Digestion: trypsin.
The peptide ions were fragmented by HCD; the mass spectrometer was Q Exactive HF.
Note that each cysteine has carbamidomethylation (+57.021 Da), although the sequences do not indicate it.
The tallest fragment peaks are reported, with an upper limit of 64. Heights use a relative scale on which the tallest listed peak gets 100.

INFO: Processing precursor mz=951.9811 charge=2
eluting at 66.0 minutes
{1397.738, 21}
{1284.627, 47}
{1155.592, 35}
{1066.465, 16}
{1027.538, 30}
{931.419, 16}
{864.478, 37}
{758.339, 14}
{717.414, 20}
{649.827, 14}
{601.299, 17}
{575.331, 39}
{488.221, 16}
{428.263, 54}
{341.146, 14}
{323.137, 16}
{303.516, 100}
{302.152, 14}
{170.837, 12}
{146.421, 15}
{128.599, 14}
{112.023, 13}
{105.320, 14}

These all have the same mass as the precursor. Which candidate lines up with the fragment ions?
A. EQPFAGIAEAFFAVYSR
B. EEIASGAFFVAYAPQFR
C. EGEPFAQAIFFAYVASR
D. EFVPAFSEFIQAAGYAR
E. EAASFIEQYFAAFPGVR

Answer: E

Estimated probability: 99%
Fragment annotation: y4 at 428.263; y5 at 575.331; y7 at 717.414; y8 at 864.478; y9 at 1027.538; y10 at 1155.592; y11 at 1284.627; y12 at 1397.738; b4-H2O at 341.146; b5-H2O at 488.221; b6-H2O at 601.299; FPG internal at 302.152